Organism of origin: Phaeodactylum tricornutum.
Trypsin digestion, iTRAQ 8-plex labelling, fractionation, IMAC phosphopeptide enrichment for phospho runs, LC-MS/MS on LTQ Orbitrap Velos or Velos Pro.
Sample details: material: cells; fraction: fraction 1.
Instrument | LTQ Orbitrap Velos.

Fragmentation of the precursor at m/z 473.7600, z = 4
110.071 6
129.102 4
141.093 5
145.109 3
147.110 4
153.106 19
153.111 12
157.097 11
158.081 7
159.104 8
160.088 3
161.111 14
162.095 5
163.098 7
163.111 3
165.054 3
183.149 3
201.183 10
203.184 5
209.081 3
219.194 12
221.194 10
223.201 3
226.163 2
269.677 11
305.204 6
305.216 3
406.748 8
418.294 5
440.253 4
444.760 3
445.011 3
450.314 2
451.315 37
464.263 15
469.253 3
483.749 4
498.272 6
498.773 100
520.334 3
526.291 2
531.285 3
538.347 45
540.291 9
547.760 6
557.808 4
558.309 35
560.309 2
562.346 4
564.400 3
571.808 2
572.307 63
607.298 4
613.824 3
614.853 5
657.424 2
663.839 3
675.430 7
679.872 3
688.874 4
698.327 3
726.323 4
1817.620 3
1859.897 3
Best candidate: (+304.21)-IGSLHDS(+79.97)FLSK(+304.21)
Confidence in the match: high, 99%
Next best: none
Modifications: an iTRAQ 8-plex tag on the N-terminus, phosphorylation on S7 and an iTRAQ 8-plex tag on K11 | Calculated monoisotopic mass: 1891.0066 Da | Error: +2.3 ppm | Intensity explained: 55% | Backbone bonds with an ion: 8 of 10 | Precursor neutral mass: 1891.011 Da | Order taken from the database: G2-S3, F8-L9
Ion assignments: 110.071: immonium H | 226.163: y1^2+ | 269.677: y2^2+ | 305.216: intact tag | 406.748: b5^2+ | 418.294: b1 | 451.315: y1 | 464.263: b6^2+ | 469.253: p-H2O^4+ | 498.773: b7-H3PO4^2+ | 520.334: y2-H2O | 538.347: y2 | 547.760: b7^2+ | 560.309: y7-H3PO4^2+ | 562.346: b3 | 572.307: b8-H3PO4^2+ | 657.424: b4-H2O | 675.430: b4 | 688.874: y10-H3PO4^2+